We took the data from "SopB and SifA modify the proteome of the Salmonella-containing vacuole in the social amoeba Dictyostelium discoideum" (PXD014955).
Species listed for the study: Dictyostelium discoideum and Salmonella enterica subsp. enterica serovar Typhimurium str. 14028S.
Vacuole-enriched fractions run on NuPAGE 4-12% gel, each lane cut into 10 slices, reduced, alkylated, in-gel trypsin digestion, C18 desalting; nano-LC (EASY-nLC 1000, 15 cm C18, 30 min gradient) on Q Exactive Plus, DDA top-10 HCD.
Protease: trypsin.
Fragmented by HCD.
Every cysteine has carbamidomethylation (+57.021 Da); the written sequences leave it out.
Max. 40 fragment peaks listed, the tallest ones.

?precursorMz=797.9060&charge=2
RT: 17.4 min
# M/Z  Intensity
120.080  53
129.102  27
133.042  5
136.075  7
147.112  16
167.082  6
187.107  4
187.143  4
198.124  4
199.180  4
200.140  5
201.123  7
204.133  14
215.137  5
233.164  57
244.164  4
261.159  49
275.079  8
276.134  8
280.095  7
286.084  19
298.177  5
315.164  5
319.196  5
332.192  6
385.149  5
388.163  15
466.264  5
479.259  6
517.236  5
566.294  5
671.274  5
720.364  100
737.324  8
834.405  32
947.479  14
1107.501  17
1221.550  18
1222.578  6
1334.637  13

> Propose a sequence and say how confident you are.
FLINCLNPGSFQGK - 0.99

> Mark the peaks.
- 720.364: y7
- 233.164: a2
- 120.080: imm(F)
- 261.159: b2
- 834.405: y8
- 129.102: y1-H2O
- 1221.550: y11
- 147.112: y1
- 388.163: int INC
- 204.133: y2
- 947.479: y9
- 1334.637: y12
- 276.134: int FQ
- 275.079: int NC
- 332.192: y3
- 479.259: y4
- 517.236: int PGSFQ
- 315.164: y3-NH3
- 566.294: y5
- 133.042: imm(C(cam))
- 187.107: y2-NH3

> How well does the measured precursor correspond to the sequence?
Computed m/z 797.9060, giving +0.1 ppm error.